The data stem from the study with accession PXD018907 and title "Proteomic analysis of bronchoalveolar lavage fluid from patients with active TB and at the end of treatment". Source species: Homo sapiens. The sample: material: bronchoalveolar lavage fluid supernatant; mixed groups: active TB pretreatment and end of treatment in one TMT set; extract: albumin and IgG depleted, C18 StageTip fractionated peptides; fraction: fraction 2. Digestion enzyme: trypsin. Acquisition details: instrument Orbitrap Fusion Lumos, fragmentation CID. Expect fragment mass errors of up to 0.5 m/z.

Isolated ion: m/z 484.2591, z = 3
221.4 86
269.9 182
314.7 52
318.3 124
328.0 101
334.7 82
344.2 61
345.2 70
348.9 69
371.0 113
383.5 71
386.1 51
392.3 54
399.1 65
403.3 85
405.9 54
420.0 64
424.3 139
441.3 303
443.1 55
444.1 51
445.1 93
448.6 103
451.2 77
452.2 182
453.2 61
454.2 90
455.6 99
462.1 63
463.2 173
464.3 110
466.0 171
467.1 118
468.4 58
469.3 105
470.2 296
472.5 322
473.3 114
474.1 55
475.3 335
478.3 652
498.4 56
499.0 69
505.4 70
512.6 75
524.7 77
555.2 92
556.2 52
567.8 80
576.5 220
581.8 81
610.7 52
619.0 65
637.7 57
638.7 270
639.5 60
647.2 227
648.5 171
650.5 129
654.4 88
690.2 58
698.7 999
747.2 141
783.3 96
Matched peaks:
441.3  y4
654.4  y6 +NV
783.3  y7 +E
555.2  b3 +[TMT6plex]-VLL
424.3  b2-H2O
650.5  b4-H2O
478.3  prec-H2O+++
Suggested sequence: [TMT6plex]-VLLIENVASLU, very weak, 35%